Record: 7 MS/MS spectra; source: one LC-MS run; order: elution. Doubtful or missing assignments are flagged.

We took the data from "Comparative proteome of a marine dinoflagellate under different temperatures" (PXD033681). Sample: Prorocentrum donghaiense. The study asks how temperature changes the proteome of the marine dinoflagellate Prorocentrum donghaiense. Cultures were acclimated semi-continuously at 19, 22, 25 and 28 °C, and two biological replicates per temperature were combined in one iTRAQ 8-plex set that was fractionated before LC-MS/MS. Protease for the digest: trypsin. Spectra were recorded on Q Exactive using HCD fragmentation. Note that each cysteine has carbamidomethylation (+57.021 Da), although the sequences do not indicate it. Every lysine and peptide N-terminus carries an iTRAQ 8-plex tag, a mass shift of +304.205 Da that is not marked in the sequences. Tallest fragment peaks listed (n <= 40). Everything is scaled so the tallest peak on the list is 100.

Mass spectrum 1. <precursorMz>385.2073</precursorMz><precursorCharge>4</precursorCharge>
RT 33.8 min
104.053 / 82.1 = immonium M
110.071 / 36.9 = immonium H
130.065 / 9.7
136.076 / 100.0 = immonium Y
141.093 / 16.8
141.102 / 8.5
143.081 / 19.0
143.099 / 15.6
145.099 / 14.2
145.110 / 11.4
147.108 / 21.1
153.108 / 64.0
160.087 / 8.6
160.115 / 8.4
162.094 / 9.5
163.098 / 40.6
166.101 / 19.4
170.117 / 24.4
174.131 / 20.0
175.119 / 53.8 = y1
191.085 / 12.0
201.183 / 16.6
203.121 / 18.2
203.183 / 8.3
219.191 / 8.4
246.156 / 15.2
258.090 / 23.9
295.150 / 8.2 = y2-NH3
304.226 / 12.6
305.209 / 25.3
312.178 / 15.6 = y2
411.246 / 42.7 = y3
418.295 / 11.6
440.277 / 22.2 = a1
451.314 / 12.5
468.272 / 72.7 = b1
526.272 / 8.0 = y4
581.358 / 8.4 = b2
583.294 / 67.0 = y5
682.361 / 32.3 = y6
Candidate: YIGSMVGDVHR, 99%
Mods: only the fixed ones
Precursor mass error: -1.6 ppm

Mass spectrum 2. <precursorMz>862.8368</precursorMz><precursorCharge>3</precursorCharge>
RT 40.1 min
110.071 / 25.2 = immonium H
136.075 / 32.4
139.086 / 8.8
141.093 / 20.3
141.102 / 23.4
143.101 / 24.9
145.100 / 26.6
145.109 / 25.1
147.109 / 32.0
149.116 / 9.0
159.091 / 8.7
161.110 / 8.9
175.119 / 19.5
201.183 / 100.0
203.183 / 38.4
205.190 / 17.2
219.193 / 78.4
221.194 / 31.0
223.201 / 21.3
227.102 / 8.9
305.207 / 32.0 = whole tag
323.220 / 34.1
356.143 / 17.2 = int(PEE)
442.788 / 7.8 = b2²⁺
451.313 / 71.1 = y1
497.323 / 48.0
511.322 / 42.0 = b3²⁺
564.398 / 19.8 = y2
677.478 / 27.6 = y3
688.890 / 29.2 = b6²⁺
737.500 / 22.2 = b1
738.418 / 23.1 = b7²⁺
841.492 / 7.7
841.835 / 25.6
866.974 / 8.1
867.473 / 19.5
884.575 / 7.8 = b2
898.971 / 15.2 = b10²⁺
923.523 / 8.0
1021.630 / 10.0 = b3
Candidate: KFHPEEVSSM[Oxidation]ILLK, 99%
Mods: oxidation on M10
Precursor mass error: -5.2 ppm

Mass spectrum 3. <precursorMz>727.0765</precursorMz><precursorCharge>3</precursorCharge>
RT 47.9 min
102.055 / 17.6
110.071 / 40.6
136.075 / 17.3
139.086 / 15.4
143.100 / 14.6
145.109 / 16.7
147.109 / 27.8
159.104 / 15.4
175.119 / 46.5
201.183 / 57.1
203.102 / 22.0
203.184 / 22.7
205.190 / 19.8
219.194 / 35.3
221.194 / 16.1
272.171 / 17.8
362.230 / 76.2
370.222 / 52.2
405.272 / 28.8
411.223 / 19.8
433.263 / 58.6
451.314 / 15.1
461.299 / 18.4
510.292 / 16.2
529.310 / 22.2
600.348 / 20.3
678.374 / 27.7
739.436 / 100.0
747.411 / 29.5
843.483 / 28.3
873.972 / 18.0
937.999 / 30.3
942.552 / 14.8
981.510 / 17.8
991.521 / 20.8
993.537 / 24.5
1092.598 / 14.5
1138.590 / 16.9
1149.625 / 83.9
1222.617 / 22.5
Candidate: no confident match

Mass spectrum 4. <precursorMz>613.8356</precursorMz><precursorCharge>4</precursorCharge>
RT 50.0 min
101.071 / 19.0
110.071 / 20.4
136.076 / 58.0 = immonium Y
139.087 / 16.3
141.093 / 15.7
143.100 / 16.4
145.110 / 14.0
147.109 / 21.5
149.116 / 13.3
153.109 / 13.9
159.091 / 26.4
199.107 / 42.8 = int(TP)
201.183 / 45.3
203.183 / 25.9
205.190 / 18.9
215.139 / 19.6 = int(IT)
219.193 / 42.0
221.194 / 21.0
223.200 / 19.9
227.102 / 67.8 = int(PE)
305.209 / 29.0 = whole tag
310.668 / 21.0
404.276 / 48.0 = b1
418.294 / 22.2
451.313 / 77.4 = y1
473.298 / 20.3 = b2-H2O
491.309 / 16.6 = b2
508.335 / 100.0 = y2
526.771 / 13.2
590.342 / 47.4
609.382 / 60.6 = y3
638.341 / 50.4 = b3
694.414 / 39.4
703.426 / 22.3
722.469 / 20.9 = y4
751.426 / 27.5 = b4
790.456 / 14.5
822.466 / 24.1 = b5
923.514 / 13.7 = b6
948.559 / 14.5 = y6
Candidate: VSM[Oxidation]LATM[Oxidation]GYITPEITGK, 65%; else VSM[Oxidation]LATM[Oxidation]GYITPELTGK, 30%
The sequence fits with Ile and with Leu.

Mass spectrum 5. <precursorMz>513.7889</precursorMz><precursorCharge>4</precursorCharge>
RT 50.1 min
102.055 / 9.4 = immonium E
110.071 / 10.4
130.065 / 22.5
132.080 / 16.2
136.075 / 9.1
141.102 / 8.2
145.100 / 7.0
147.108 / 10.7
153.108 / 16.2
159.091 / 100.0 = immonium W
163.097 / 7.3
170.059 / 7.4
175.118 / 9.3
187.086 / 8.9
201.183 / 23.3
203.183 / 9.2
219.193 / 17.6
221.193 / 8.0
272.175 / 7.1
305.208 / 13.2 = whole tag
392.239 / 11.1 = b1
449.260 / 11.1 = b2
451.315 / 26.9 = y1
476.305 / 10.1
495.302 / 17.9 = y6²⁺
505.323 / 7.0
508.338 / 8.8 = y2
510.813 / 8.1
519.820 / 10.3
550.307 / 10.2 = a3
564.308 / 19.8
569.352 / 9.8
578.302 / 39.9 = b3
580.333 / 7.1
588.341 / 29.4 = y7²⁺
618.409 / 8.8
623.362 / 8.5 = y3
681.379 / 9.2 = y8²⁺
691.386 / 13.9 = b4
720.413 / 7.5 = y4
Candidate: SGELWWLRPDGK, 90%
Mods: only the fixed ones
Precursor mass error: -7.2 ppm

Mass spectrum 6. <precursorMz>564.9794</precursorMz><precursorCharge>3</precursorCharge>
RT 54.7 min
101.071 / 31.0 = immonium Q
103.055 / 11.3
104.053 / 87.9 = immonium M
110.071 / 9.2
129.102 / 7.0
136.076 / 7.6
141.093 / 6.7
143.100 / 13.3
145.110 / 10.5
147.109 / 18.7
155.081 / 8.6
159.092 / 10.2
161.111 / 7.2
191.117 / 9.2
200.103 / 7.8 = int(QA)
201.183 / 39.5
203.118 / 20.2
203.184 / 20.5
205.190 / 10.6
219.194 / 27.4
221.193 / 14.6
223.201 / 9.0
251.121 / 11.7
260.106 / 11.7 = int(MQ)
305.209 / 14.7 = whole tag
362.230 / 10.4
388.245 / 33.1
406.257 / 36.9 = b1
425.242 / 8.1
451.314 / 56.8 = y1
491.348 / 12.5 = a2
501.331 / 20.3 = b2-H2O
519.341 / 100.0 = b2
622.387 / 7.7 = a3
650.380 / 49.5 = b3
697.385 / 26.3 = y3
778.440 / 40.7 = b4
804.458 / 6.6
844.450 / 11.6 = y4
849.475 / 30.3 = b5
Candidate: TLMQAFMDK, 99%
Mods: only the fixed ones
Precursor mass error: -2.1 ppm

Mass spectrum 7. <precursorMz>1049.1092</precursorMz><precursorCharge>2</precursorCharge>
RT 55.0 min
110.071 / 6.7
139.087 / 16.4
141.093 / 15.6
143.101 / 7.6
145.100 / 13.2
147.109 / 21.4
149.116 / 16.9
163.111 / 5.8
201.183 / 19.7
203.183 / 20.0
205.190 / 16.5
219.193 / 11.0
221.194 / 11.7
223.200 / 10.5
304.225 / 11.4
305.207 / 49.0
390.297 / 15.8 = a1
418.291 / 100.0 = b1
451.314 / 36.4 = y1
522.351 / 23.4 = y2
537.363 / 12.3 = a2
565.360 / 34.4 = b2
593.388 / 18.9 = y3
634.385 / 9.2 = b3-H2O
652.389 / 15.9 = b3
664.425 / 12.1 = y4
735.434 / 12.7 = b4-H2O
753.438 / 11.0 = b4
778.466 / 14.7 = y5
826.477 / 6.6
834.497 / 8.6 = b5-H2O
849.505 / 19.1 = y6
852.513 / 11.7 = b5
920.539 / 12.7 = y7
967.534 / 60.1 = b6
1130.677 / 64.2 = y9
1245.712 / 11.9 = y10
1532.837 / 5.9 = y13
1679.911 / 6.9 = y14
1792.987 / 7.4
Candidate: LFSTVDPLAANAAAK, 99%
Mods: only the fixed ones
Precursor mass error: -2.5 ppm